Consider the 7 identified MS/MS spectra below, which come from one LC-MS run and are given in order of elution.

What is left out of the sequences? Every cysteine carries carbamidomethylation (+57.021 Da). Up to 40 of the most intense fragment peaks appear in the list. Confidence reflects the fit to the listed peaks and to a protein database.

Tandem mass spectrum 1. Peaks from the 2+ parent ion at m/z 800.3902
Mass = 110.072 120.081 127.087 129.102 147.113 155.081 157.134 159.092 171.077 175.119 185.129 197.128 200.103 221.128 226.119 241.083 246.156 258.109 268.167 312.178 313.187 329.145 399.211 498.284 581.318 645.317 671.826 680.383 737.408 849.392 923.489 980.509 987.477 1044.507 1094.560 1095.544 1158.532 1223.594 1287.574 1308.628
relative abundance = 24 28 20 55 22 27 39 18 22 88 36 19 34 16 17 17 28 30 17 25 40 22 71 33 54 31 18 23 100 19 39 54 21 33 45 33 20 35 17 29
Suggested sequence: LAQENGWGVM(+15.99)VSHR
Confidence in the match: 0.99
Calculated mass: 1598.7624 Da; Share of listed intensity explained: 59%; Bonds covered: 9 of 13; From protein: phosphopyruvate hydratase (ENO2, A0ABI7YLD6); Protein positions: 392-405
Ions assigned: 737.408 y7-CH4SO, 175.119 y1, 399.211 y3, 980.509 y9-CH4SO, 581.318 y5-CH4SO, 313.187 b3, 923.489 y8-CH4SO, 157.134 a2, 185.129 b2, 1223.594 y11-CH4SO, 1044.507 y9, 498.284 y4, 645.317 y5, 312.178 y2, 110.072 H immonium, 680.383 y6-CH4SO, 329.145 internal-AQE, 987.477 y8, 159.092 W immonium

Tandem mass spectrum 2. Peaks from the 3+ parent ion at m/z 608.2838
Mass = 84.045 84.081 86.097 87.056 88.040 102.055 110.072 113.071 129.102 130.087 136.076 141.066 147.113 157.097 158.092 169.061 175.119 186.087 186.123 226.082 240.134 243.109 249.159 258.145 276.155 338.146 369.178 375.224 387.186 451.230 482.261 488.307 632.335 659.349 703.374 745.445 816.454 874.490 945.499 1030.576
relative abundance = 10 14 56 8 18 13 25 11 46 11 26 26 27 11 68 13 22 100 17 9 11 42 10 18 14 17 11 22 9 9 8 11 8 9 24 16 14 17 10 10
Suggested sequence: M(+15.99)EDGVGCLEIAEEAKR
Confidence in the match: 0.90
Calculated mass: 1821.8237 Da; Share of listed intensity explained: 31%; Bonds covered: 5 of 15; From protein: Myosin-9 (MYH9, A0ABI7YXZ1); Protein positions: 1394-1409
Ions assigned: 158.092 y1-NH3, 86.097 L/I immonium, 703.374 y6, 175.119 y1, 88.040 D immonium, 816.454 y7, 84.081 K-NH3 immonium, 102.055 E immonium, 84.045 E-H2O immonium, 945.499 y8, 632.335 y5
Further peaks fit a co-eluting peptide: NAGVEGSLIVEK, 2+, precursor 608.33. Ions: 147.113 y1, 186.087 b2, 243.109 b3, 276.155 y2, 375.224 y3, 488.307 y4, 745.445 y7, 874.490 y8, 1030.576 y10

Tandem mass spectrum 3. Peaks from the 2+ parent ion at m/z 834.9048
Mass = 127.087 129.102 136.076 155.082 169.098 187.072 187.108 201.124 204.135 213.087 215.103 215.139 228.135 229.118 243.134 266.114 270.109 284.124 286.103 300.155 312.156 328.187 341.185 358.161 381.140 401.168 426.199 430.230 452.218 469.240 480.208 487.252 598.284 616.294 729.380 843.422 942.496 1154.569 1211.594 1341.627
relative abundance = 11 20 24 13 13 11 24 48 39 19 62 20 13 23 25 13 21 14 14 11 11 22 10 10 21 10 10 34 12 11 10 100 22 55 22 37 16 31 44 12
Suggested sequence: VDIDVPDVSIEGPDAK
Confidence in the match: 0.90
Calculated mass: 1667.8254 Da; Share of listed intensity explained: 65%; Bonds covered: 6 of 15; From protein: AHNAK nucleoprotein (AHNAK, A0ABI8ARF9); Protein positions: 2712-2727
Ions assigned: 487.252 y5, 215.103 b2, 616.294 y6, 201.124 y2-NH3, 430.230 y4, 243.134 internal-IE, 187.108 a2, 229.118 internal-DI, 729.380 y7, 328.187 b3, 598.284 y6-H2O, 270.109 internal-GPD, 215.139 internal-IE-CO, 129.102 y1-H2O, 213.087 internal-PD, 284.124 internal-EGP, 266.114 internal-EGP-H2O, 155.082 internal-GP, 300.155 internal-IEG, 312.156 internal-DVP, 187.072 internal-EG, 469.240 y5-H2O, 127.087 internal-GP-CO

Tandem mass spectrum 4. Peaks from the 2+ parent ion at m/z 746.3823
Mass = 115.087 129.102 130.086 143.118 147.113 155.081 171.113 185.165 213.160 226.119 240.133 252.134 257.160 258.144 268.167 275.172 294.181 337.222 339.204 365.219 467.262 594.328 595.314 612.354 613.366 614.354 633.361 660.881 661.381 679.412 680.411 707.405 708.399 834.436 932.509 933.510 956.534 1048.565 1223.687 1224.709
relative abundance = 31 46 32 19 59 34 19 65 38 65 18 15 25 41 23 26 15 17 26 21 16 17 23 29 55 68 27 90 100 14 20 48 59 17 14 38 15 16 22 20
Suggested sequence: IVACTLSNPELFK
Confidence in the match: 0.90
Calculated mass: 1490.7803 Da; Share of listed intensity explained: 23%; Bonds covered: 6 of 12; From protein: Aspartate aminotransferase (GOT1, A0ABI7YEG4); Protein positions: 306-318
Ions assigned: 185.165 a2, 147.113 y1, 129.102 y1-H2O, 213.160 b2, 130.086 y1-NH3, 633.361 y5, 834.436 y7, 1048.565 y9, 294.181 y2

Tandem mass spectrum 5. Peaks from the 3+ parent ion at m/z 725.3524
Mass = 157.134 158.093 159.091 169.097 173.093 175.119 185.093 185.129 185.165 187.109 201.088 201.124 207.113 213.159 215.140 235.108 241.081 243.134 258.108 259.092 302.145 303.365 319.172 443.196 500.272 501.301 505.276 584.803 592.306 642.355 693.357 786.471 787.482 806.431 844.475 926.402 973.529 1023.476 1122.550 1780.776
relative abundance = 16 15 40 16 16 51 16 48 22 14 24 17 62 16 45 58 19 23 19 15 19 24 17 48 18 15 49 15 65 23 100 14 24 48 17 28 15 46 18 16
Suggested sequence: (-17.03)-QADLEKEELAEELTSSVSGR
Confidence in the match: 0.90
Calculated mass: 2173.0386 Da; Share of listed intensity explained: 35%; Bonds covered: 7 of 19; From protein: Myosin heavy chain 11 (MYH11, A0ABI7XLU1); Protein positions: 1712-1731
Ions assigned: 693.357 y7, 592.306 y6, 175.119 y1, 505.276 y5, 806.431 y8, 926.402 b8, 302.145 y3-NH3, 500.272 internal-LEKE, 319.172 y3, 158.093 y1-NH3

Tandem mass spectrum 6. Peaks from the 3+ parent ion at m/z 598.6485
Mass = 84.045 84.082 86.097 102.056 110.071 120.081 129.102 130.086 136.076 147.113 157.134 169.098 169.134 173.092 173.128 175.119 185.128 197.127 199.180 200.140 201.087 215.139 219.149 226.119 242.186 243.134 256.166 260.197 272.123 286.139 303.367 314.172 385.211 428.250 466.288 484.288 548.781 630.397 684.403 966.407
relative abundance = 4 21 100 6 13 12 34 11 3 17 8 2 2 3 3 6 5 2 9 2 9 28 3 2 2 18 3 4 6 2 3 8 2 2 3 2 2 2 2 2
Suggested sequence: LEAAIAEAEEHGELALK
Confidence in the match: 0.90
Calculated mass: 1792.9207 Da; Share of listed intensity explained: 82%; Bonds covered: 6 of 16; From protein: Keratin, type II cytoskeletal 7 (KRT7, A0ABI8AL73); Protein positions: 334-350
Ions assigned: 86.097 L/I immonium, 129.102 y1-H2O, 215.139 a2, 84.082 K-NH3 immonium, 243.134 b2, 147.113 y1, 110.071 H immonium, 130.086 y1-NH3, 201.087 internal-EA, 314.172 b3, 157.134 internal-AI-CO, 102.056 E immonium, 272.123 internal-EAA, 185.128 internal-AI, 84.045 E-H2O immonium, 260.197 y2, 173.092 internal-EA-CO, 256.166 internal-AAI, 242.186 y2-H2O, 385.211 b4, 548.781 y10^2+

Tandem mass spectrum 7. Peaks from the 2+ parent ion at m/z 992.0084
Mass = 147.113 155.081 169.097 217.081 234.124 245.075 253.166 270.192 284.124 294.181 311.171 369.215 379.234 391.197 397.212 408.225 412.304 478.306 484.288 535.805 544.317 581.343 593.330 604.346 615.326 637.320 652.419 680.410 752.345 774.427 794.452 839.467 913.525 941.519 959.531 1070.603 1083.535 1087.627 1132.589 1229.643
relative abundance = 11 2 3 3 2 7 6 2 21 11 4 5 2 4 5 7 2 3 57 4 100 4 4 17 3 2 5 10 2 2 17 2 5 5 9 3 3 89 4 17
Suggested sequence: DELPADLPPLAVDFVEDK
Confidence in the match: 0.90
Calculated mass: 1981.9884 Da; Share of listed intensity explained: 11%; Bonds covered: 6 of 17; From protein: Albumin (ALB, P49064); Protein positions: 320-337
Ions assigned: 1229.643 y11, 147.113 y1, 245.075 b2, 1132.589 b11, 217.081 a2, 615.326 y11^2+, 637.320 y5, 752.345 y6

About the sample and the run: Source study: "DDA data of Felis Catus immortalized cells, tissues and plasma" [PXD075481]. organism=Felis catus. Resource study building a PeptideAtlas of the domestic cat proteome from immortalized feline cell lines, several tissues and serum using DDA proteomics. Tissues come from a single healthy cat, acquired as technical replicate runs; the aim is identification coverage, not comparison between groups. Tissue homogenized in 8 M urea, reduced (TCEP), alkylated (iodoacetamide), trypsin digested, C18 cleaned; nanoLC DDA on Q Exactive HF, mostly 4 h gradients, three replicate runs per tissue. Sample details: material: brain tissue; health: healthy. Proteolysis was carried out with trypsin. The mass spectrometer used was Q Exactive HF, with HCD as the fragmentation method.